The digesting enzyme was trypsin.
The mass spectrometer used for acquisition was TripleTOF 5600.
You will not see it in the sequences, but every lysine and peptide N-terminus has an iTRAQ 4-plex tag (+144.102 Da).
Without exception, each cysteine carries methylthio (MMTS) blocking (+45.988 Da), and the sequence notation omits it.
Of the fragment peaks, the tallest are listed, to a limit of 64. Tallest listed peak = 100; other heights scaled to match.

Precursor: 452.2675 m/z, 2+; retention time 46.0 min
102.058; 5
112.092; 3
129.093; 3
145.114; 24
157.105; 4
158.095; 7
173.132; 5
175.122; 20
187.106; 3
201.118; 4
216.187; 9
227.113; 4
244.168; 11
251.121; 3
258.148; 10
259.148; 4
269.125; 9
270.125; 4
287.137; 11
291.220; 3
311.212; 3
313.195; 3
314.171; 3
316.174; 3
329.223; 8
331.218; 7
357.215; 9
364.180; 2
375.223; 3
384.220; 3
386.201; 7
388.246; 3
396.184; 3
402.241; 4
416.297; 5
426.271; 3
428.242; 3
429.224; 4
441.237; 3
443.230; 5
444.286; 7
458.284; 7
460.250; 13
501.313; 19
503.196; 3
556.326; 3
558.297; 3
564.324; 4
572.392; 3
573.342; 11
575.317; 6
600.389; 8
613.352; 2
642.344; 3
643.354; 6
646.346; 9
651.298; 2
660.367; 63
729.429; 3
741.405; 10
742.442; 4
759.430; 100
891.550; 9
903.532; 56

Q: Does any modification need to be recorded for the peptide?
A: No modifications to list.

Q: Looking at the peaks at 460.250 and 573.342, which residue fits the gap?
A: Observed difference: 113.092. Matching residue: leucine or isoleucine (L/I). Residue mass: 113.084.

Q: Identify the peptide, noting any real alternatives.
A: VSIGVER, 99%

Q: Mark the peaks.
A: 175.122 is y1; 460.250 is y4; 573.342 is y5; 660.367 is y6; 444.286 is b3; 501.313 is b4; 600.389 is b5; 729.429 is b6; 158.095 is y1-NH3; 287.137 is y2-NH3; 386.201 is y3-NH3; 443.230 is y4-NH3; 642.344 is y6-H2O; 313.195 is b2-H2O; 416.297 is a3; 572.392 is a5; 357.215 is internal-SIGV

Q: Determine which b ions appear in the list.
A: b3, b4, b5 and b6.

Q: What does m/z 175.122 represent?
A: m/z 175.122 corresponds to y1, i.e. the last residue (R), charge 1+.

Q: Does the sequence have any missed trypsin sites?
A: No, none.

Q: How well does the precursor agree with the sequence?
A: m/z (calc) = 452.2726; error = -11.4 ppm.